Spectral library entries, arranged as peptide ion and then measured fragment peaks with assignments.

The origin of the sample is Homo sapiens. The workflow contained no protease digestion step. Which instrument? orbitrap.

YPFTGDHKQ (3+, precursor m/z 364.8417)
136.0760,1.00 [imm(Y)];
685.3286,0.32 [y6];
217.1350,0.31 [int PF-CO];
929.4517,0.27 [y8];
832.3962,0.21 [y7];
120.0815,0.17 [imm(F)];
849.3937,0.16;
86.0971,0.14;
584.2786,0.12 [y5];
129.1025,0.12;
104.0533,0.11;
539.2580,0.10;
412.2285,0.09 [y3];
147.0446,0.09;
640.3174,0.09;
266.1617,0.08 [int HK];
778.3450,0.08;
119.0499,0.07;
110.0719,0.07 [imm(H)];
245.1293,0.07 [int PF];
668.3146,0.07;
147.0766,0.07 [y1];
84.0815,0.06 [imm(K-NH3)];
91.0552,0.06;
275.1722,0.06 [y2];
84.0455,0.05 [imm(Q-NH3)];
221.1289,0.05;
814.3885,0.05 [y7-H2O];
130.0505,0.04 [y1-NH3];
176.1070,0.04;
172.1158,0.04;
438.2104,0.04 [int GDHK];
411.1627,0.04 [int TGDH];
783.3828,0.04;
157.1341,0.04;
201.1356,0.04;
383.1732,0.03;
962.4694,0.03;
206.6191,0.03 [y3++];
182.0813,0.03
How sure: high

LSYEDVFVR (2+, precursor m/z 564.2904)
927.4589,1.00 [y7];
735.4156,0.91;
86.0974,0.90 [imm(L/I)];
1014.4911,0.87 [y8];
136.0758,0.85 [imm(Y)];
235.1080,0.78;
764.3960,0.74 [y6];
635.3519,0.65 [y5];
866.4573,0.63;
120.0813,0.56 [imm(F)];
520.3253,0.43 [y4];
600.3508,0.41;
263.1027,0.33;
133.0860,0.32;
173.1289,0.32 [a2];
351.2073,0.27;
221.1284,0.25;
175.1194,0.24 [y1];
550.3356,0.24;
89.0602,0.23;
201.1234,0.22 [b2];
104.0533,0.20;
265.1183,0.17 [int YE-CO];
437.2532,0.15;
421.2548,0.15 [y3];
223.1077,0.14;
284.1402,0.14;
177.1122,0.12;
678.3964,0.12;
317.2188,0.11;
249.1238,0.09;
996.4756,0.08 [y8-H2O];
746.3830,0.08 [y6-H2O];
338.1815,0.08;
293.1137,0.07 [int YE];
878.4432,0.07;
217.0541,0.07;
408.1399,0.07 [int YED];
204.1341,0.07;
346.1756,0.06 [b3-H2O]
How sure: high